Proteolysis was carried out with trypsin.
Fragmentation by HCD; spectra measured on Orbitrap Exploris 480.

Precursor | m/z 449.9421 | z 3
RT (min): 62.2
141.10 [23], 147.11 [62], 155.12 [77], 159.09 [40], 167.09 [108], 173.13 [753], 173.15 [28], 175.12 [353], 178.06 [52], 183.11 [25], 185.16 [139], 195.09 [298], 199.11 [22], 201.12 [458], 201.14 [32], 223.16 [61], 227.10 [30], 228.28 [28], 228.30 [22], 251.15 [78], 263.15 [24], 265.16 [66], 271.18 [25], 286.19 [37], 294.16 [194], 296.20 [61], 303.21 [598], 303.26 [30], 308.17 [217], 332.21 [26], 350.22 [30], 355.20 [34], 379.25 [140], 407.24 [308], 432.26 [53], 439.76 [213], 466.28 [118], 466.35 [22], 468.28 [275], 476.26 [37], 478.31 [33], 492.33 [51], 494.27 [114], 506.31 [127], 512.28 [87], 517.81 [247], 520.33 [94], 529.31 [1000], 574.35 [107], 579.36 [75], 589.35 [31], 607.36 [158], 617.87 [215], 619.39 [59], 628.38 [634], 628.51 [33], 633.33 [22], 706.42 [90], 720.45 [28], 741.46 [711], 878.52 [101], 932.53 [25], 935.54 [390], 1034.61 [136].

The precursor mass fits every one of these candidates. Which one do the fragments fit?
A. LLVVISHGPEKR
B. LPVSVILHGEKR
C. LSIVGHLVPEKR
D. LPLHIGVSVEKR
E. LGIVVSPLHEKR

C (LSIVGHLVPEKR).

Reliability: almost certain
What each peak is:
167.09,int(GH-CO)
173.13,a2+
175.12,y1+
183.11,b2-H2O+
195.09,int(GH)
199.11,int(PE-CO)
201.12,b2+
223.16,int(HL-CO)
227.10,int(PE)
251.15,int(HL)
265.16,y4++
286.19,y2-NH3+
294.16,int(VGH)
296.20,b3-H2O+
303.21,y2+
308.17,int(GHL)
350.22,int(HLV)
355.20,int(PEK)
407.24,int(IVGH)
432.26,y3+
439.76,y7++
468.28,y8++
512.28,y4-NH3+
517.81,y9++
529.31,y4+
574.35,y10++
579.36,a6+
589.35,b6-H2O+
607.36,b6+
617.87,y11++
628.38,y5+
720.45,b7+
741.46,y6+
878.52,y7+
935.54,y8+
1034.61,y9+